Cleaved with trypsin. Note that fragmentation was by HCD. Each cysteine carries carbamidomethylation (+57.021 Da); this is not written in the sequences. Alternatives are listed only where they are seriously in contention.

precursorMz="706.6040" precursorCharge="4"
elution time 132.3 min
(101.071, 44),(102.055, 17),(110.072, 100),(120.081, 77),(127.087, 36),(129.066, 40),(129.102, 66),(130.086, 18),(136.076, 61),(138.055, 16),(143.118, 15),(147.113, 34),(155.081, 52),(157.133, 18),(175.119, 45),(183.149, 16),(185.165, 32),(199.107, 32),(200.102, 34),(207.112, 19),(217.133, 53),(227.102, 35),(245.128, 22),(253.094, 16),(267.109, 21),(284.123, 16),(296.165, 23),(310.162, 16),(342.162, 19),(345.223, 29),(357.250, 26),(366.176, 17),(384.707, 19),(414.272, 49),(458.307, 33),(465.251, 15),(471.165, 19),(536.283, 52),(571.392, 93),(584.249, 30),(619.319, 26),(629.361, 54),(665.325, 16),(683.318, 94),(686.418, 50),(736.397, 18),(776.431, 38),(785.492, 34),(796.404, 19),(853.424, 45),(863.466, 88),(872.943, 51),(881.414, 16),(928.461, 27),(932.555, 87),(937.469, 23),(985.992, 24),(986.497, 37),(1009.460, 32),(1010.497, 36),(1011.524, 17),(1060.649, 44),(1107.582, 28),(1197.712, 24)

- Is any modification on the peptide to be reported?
  Yes - oxidation on M6.

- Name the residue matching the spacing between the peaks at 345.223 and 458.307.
  The residue mass of leucine or isoleucine (L/I) is 113.084, which matches the gap of 113.084.

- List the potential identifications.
  VLDHAM(ox)IGPEGTDNCHKFVDILGLR
Conf.: firm, 99%

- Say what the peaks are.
  102.055 imm E; 110.072 imm H; 120.081 imm F; 127.087 internal GP-CO; 155.081 internal GP; 175.119 y1; 185.165 a2; 199.107 internal PE-CO; 227.102 internal PE; 253.094 internal DH; 284.123 internal GPE; 342.162 b6^2; 345.223 y3; 366.176 internal LDH; 458.307 y4; 465.251 b4; 471.165 internal DHAM(ox); 536.283 b5; 571.392 y5; 619.319 b6-CH4SO; 683.318 b6; 686.418 y6; 736.397 y12^2; 785.492 y7; 796.404 b7; 853.424 b8; 872.943 y15^2; 928.461 y16-H2O^2; 932.555 y8; 937.469 y16^2; 985.992 y17^2; 986.497 y17^2 13C; 1060.649 y9; 1197.712 y10

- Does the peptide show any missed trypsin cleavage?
  Yes: after K17 (1 in all).

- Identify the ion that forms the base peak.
  Peak at m/z 110.072, assigned imm H: the immonium ion of histidine.

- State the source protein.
  Beta-catenin-like protein 1 (CTNNBL1, Q8WYA6), residues 356 to 380.